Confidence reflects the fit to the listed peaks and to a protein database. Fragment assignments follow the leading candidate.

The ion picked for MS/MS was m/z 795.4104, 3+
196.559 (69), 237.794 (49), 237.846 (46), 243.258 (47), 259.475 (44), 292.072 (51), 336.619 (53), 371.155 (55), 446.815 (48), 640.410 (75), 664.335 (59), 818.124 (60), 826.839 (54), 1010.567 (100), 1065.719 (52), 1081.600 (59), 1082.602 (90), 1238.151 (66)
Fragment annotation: 640.410 (b6), 1010.567 (b10), 1081.600 (b11 +A), 371.155 (int. PSAD)
Candidate: RVIISAPSADAPMFVM(+15.99)GVNHQK
Assignment confidence: very weak, 35%
Next best: RVIISAPSADAPM(+15.99)FVMGVNHQK - very weak, 25%

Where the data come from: The specimen is from Sparus aurata. The sample: material: liver; trial: overcrowding; time: 54 days. Protease for the digest: trypsin. Spectra from Q Exactive.